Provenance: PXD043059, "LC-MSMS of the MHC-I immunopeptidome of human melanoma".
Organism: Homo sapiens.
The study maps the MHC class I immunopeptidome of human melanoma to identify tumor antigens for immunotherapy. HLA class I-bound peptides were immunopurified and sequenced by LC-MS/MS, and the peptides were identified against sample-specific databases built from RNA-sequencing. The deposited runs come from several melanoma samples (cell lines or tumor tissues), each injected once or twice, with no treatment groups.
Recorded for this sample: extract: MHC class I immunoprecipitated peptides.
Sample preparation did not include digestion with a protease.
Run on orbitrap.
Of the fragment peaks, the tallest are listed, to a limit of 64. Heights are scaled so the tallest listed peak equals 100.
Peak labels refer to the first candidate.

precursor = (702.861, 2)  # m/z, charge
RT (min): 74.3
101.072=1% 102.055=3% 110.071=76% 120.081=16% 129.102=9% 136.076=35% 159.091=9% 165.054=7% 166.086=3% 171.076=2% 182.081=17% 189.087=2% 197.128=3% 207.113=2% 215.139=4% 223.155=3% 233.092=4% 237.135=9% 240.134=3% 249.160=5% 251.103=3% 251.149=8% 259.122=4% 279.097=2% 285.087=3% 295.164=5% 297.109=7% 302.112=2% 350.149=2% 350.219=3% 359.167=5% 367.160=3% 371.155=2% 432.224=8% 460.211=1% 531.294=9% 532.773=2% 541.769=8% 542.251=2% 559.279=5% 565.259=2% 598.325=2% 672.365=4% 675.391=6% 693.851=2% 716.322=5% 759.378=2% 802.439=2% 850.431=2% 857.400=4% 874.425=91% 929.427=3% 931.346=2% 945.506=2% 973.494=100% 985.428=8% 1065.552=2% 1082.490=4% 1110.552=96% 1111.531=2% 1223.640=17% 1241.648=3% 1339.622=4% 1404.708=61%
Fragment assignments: y1 +Y 182.081; y2 +L 295.164; y3 +H 432.224; y4 +V 531.294; y8 945.506; b3 +RSD 359.167; b4 +T 460.211; b5 +V 559.279; b6 +L 672.365; b8 +SD 874.425; b9 +V 973.494; b10 +H 1110.552; b11 +L 1223.640; b5-NH3 542.251; b8-NH3 857.400; prec-H2O++ 693.851; prec 1404.708; internal HL-CO 223.155; internal VH 237.135; internal HL 251.149; internal VHL 350.219; imm H 110.071; imm Y 136.076
Top candidate: RSDTVLSDVHLY
Conf.: 99%
Mods: none
Elemental formula: C61H97N17O21
Calculated monoisotopic mass: 1403.7045 Da
Matched intensity: 78%
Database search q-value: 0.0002
Protein: Methyltransferase-like protein 22 (METTL22, Q9BUU2)
Organism: Homo sapiens
Precursor neutral mass: 1403.707 Da